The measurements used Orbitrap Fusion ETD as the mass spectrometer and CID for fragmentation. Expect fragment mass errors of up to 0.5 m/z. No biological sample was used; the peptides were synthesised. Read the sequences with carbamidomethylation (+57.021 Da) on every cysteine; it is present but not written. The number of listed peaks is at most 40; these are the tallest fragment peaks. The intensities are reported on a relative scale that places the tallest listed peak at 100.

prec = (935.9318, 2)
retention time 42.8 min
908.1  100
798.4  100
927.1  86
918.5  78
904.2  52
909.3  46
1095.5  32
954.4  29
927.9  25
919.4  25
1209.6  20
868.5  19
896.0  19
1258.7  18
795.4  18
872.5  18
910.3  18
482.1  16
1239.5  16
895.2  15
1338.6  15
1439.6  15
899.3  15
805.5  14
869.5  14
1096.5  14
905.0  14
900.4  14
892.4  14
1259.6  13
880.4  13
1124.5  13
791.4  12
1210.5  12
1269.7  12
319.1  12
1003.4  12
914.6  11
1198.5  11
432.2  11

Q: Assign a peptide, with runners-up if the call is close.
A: M[Oxidation]LGNTENWNTFDIATK
Probability: 0.99

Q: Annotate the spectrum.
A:
mz,ion
319.1,y3
432.2,y4 or b4
795.4,y7
892.4,y8-17
927.1,precursor-18(2+)
1095.5,y9
1096.5,y9+i
1209.6,y10
1210.5,y10+i
1338.6,y11
1439.6,b12 or y12